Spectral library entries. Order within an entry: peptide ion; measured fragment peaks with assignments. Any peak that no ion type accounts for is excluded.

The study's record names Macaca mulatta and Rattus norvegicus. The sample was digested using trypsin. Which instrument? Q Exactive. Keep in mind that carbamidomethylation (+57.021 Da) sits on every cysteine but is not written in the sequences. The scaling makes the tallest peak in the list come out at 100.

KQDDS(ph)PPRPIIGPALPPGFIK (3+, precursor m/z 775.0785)
226.116 ... 10 int. GPA / 239.148 ... 8 b(2)-H2O / 240.133 ... 13 b(2)-NH3 / 252.132 ... 17 int. PPG / 260.194 ... 20 y(2) / 372.184 ... 10 b(3) /
399.199 ... 20 int. PPGF / 487.210 ... 12 b(4) / 512.281 ... 14 int. PPGFI / 556.228 ... 26 b(5)-H3PO4 / 561.339 ... 13 y(5) / 658.386 ... 100 y(6) /
742.411 ... 20 parent-H3PO4+++ / 784.431 ... 14 b(15)-H3PO4++ / 833.420 ... 23 b(15)++ / 835.503 ... 68 y(16)++ / 870.012 ... 10 y(17)-H3PO4++ / 909.984 ... 7 b(18)-H3PO4++ /
939.560 ... 7 y(9) / 985.044 ... 15 y(19)-H3PO4++ / 996.580 ... 10 y(10) / 1089.545 ... 11 y(20)-NH3++
How sure: secure

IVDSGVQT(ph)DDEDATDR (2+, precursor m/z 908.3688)
175.119 ... 40 y(1) / 185.164 ... 95 a(2) / 213.159 ... 42 b(2) / 260.087 ... 24 int. DSG / 328.185 ... 26 b(3) / 359.155 ... 48 int. VDSG /
462.228 ... 51 y(4) / 472.238 ... 34 b(5) / 706.298 ... 29 y(6) / 821.322 ... 39 y(7) / 936.349 ... 35 y(8) / 1019.388 ... 100 y(9)-H3PO4 /
1147.450 ... 60 y(10)-H3PO4 / 1228.404 ... 25 y(10)-NH3 / 1303.543 ... 29 y(12)-H3PO4
How sure: secure

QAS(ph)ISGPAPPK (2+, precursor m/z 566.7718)
84.045 ... 11 immonium Q-NH3 / 84.081 ... 18 immonium K-NH3 / 86.097 ... 21 immonium L/I / 101.071 ... 8 a(1) / 129.102 ... 31 y(1)-H2O / 130.086 ... 12 y(1)-NH3 /
147.112 ... 18 y(1) / 155.080 ... 8 int. GP / 172.108 ... 10 a(2) / 183.075 ... 5 b(2)-NH3 / 200.102 ... 6 b(2) / 226.154 ... 6 y(2)-H2O /
244.164 ... 27 y(2) / 269.123 ... 7 b(3)-H3PO4 / 341.216 ... 100 y(3) / 350.073 ... 6 b(3)-NH3 / 653.357 ... 49 y(7) / 694.346 ... 6 b(8)-H3PO4 /
766.439 ... 6 y(8) / 774.312 ... 8 b(8)-H2O / 835.468 ... 13 y(9)-H3PO4 / 906.492 ... 6 y(10)-H3PO4
How sure: secure

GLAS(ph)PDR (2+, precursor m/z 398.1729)
70.065 ... 88 immonium P / 86.096 ... 71 immonium L/I / 88.039 ... 10 immonium D / 112.087 ... 11 immonium R-NH3 / 143.117 ... 100 a(2) / 171.112 ... 29 b(2) /
175.118 ... 32 y(1) / 264.130 ... 12 y(5)-H3PO4++ / 290.143 ... 6 y(2) / 387.197 ... 29 y(3) / 456.215 ... 13 y(4)-H3PO4 / 527.254 ... 68 y(5)-H3PO4
How sure: secure

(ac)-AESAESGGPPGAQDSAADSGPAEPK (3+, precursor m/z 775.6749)
201.086 ... 12 int. AE / 202.082 ... 10 int. SGG / 226.154 ... 17 y(2)-H2O / 243.097 ... 37 b(2) / 244.165 ... 95 y(2) / 288.119 ... 20 int. ESA /
298.138 ... 11 int. PAE / 312.117 ... 99 b(3)-H2O / 323.171 ... 19 int. PPGA / 330.128 ... 28 b(3) / 355.196 ... 16 y(3)-H2O / 383.155 ... 100 b(4)-H2O /
401.166 ... 40 b(4) / 451.230 ... 11 int. PPGAQ / 530.206 ... 27 b(5) / 541.298 ... 16 y(5) / 566.254 ... 24 int. PPGAQD / 598.315 ... 21 y(6) /
685.347 ... 34 y(7) / 797.867 ... 51 y(17)++ / 800.374 ... 36 y(8) / 871.412 ... 44 y(9) / 942.454 ... 20 y(10) / 1029.481 ... 24 y(11) /
1144.510 ... 26 y(12) / 1272.571 ... 13 y(13) / 1497.677 ... 27 y(16)
How sure: secure